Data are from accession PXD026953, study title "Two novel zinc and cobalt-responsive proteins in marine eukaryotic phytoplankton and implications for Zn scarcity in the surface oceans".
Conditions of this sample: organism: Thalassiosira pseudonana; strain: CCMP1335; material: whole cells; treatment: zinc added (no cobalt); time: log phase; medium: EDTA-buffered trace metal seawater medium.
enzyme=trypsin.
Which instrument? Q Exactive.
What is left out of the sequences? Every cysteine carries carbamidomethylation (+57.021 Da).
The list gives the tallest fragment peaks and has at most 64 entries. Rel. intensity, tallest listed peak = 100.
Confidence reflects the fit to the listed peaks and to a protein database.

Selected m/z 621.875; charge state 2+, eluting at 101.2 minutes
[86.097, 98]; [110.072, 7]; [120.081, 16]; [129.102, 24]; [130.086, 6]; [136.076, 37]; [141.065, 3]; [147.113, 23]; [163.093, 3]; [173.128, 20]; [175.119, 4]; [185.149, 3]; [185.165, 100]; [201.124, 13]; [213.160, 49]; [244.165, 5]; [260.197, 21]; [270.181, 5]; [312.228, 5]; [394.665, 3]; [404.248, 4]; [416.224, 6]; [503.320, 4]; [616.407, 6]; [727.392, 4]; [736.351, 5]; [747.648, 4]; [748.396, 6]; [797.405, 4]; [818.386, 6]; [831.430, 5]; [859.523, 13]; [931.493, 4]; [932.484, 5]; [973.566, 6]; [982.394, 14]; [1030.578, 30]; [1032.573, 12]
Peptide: VLGNGSVIVASVK (confidence 0.99)
Molecular formula: C55H99N15O17
Theoretical neutral mass: 1241.7343 Da
Neutral mass: 1241.735 Da
Order not fixed by the main ion series: V1-L2, G5-V7, A10-V12
Annotated peaks:
mz,ion
86.097,L/I immonium
129.102,y1-H2O
130.086,y1-NH3
147.113,y1
185.165,a2
213.160,b2
270.181,b3
312.228,VIV internal
404.248,y4
503.320,y5
616.407,y6
859.523,y9
973.566,y10
1030.578,y11